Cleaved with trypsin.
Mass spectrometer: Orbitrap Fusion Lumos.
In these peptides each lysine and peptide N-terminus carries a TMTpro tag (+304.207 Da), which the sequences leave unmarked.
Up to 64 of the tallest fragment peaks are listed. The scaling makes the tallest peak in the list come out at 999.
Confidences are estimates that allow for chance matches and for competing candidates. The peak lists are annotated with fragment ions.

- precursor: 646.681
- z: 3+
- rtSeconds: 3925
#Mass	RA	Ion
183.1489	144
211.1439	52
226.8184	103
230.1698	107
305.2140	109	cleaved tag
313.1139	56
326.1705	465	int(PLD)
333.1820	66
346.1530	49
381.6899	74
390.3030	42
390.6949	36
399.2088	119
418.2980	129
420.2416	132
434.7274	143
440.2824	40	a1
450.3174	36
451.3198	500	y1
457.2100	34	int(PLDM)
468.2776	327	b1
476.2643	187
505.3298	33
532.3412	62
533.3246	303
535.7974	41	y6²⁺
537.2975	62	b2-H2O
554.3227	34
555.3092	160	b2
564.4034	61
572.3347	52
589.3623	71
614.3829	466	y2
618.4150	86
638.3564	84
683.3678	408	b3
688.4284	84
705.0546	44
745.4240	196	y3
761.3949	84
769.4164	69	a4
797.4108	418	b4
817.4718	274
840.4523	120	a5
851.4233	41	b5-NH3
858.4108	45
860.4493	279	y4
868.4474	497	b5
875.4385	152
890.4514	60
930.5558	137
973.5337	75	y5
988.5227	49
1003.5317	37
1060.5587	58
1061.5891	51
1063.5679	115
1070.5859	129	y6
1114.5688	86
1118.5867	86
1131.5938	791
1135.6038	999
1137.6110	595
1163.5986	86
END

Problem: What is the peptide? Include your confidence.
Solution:
1. YSQNAPLDMYK (0.99)
Probably co-isolated: LNGVELMGR, 2+, precursor 646.87. Ions: y4 476.2643; b2 532.3412; b3 589.3623; b4 688.4284; y7 761.3949; b5 817.4718; y8 875.4385; b6 930.5558